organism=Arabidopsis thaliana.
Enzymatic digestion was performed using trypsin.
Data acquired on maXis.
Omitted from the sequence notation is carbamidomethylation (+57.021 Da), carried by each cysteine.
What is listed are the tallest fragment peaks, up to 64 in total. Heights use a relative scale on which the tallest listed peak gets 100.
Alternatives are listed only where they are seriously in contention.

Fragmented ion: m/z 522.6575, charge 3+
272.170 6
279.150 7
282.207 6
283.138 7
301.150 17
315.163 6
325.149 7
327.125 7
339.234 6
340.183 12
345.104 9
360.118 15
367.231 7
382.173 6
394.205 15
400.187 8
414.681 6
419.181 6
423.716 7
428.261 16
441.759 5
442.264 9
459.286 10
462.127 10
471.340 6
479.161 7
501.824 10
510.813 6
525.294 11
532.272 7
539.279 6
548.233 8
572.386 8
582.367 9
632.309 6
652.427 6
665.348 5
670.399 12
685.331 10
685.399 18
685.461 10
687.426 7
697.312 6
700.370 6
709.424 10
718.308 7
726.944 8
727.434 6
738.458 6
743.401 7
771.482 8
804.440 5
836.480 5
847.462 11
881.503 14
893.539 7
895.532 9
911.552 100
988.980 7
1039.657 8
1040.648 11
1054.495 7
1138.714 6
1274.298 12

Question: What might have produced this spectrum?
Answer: ILNSVKPELLQALK - 99%

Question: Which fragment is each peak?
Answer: 283.138 internal-NSV-H2O; 301.150 internal-NSV; 315.163 internal-LNS; 340.183 internal-PEL; 442.264 y4-NH3+; 459.286 y4+; 572.386 y5+; 670.399 y12++; 685.461 y6+; 726.944 y13++; 881.503 b8+; 893.539 y8-H2O+; 911.552 y8+; 1039.657 y9+; 1138.714 y10+

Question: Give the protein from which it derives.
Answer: ATP synthase subunit alpha, mitochondrial (ATPA, P92549), residues 471 to 484.

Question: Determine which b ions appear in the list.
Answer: b8.

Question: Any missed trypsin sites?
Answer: No missed cleavages.

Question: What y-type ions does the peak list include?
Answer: y4, y5, y6, y8, y9, y10, y12 and y13.